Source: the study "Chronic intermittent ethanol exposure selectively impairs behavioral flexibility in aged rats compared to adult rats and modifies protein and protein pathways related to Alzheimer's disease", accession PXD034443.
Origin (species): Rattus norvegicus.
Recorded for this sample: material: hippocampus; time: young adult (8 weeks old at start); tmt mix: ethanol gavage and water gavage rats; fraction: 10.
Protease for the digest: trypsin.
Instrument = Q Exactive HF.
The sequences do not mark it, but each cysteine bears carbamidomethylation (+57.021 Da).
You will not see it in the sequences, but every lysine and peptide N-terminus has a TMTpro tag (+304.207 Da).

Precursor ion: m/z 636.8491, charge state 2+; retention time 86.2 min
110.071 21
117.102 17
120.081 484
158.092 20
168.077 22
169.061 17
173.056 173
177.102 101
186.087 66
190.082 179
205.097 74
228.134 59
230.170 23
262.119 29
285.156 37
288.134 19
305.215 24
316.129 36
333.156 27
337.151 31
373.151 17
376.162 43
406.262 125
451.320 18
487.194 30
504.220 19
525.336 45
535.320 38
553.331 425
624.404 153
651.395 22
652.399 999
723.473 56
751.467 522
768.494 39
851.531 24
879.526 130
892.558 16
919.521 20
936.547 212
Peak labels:
190.082 → y2
337.151 → y3
406.262 → b1
553.331 → b2
652.399 → b3
751.467 → b4
879.526 → b5
936.547 → b6
173.056 → y2-NH3
376.162 → y4-H2O
535.320 → b2-H2O
919.521 → b6-NH3
525.336 → a2
624.404 → a3
723.473 → a4
851.531 → a5
158.092 → internal-QG-CO
177.102 → internal-GF-CO
186.087 → internal-QG
205.097 → internal-GF
228.134 → internal-VQ
262.119 → internal-GFG
285.156 → internal-VQG
333.156 → internal-QGF
120.081 → Imm-F
305.215 → intact tag
Interpretation: TFVVQGFGN
Certainty: confident, 99%
Modifications: only the fixed ones; Theoretical neutral mass: 1271.6835 Da; Mass error: +0.1 ppm; Share of listed intensity explained: 93%; Bonds covered: 7 of 8; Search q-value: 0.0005; From protein: Glutamate dehydrogenase 1, mitochondrial (Glud1, P10860); Taxon: Rattus norvegicus; Termini: one end was not made by the enzyme; Order taken from the database: G8-N9